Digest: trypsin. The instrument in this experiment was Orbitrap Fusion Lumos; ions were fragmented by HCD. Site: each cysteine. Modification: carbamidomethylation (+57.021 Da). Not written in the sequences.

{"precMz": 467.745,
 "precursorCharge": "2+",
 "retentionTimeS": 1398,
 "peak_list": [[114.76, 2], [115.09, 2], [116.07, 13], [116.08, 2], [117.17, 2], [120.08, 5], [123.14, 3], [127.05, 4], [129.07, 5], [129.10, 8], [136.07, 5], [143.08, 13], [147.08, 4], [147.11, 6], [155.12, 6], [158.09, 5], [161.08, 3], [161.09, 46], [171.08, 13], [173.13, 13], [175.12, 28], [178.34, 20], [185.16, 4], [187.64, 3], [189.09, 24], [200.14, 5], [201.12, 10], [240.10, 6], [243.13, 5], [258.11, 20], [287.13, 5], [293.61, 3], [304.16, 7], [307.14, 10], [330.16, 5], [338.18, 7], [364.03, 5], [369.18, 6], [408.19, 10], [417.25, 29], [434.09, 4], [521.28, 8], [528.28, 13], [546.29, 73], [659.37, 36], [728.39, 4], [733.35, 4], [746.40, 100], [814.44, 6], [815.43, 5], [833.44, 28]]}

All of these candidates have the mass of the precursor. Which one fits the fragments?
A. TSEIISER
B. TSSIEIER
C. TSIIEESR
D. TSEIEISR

Option: B; peptide: TSSIEIER. b and y ions matched: 5 for A, 8 for B, 4 for C and 4 for D.

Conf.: 0.99
Matched peaks: {"158.09": "y1-NH3", "161.09": "a2", "171.08": "b2-H2O", "173.13": "internal-SI-CO", "175.12": "y1", "189.09": "b2", "201.12": "internal-SI", "243.13": "internal-IE", "258.11": "b3-H2O", "287.13": "y2-NH3", "304.16": "y2", "330.16": "internal-SIE", "417.25": "y3", "528.28": "y4-H2O", "546.29": "y4", "659.37": "y5", "728.39": "y6-H2O", "746.40": "y6", "815.43": "y7-H2O", "833.44": "y7"}